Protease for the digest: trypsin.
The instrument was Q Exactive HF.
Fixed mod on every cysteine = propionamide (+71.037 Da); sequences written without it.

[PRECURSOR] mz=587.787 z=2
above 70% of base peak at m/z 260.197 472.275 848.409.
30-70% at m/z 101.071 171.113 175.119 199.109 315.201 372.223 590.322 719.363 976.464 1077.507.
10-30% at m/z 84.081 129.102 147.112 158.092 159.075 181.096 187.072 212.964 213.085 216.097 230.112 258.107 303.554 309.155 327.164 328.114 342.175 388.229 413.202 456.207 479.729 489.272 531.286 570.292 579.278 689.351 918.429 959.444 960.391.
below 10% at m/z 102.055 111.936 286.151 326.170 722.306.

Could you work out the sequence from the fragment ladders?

The 2+ precursor at m/z 587.787 corresponds to a neutral mass of 1173.559 Da.

y ions, from the C-terminus, starting at water plus a proton (19.018):
y1 175.119: +156.101 = R
y ion 388.229: +213.110 = possibly G + R, or N + V (order not shown)
y ion 489.272: +101.043 = T
y ion 590.322: +101.050 = T
y ion 719.363: +129.041 = E
y ion 848.409: +129.046 = E
y ion 976.464: +128.055 = Q
y ion 1077.507: +101.043 = T
Remaining mass between the last y ion and MH+: 97.06 = P

b series, reading in from the N-terminus, initial value a proton (1.007):
b2 199.109: +198.102 = possibly P + T (order not shown)
b3 327.164: +128.055 = Q
b4 456.207: +129.043 = E

Partial sequence: PTQEETT(213.110 Da)R.

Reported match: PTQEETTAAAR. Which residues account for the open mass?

213.110 Da is AAA, whose residues add up to 213.111.
Whole peptide: calculated 1173.563 Da, measured 1173.559.

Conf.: 99%
Labelled peaks:
ion	m/z
y8	848.41
a2	171.11
y9	976.46
y7	719.36
y6	590.32
b2	199.11
y1	175.12
immonium Q	101.07
y10	1077.51
b3-H2O	309.16
y9-H2O(2+)	479.73
y5	489.27
int(TQ)	230.11
parent-NH3(2+)	579.28
int(QE)	258.11
b4	456.21
y4	388.23
b2-H2O	181.10
b3	327.16
y9-NH3	959.44
y1-NH3	158.09
immonium E	102.06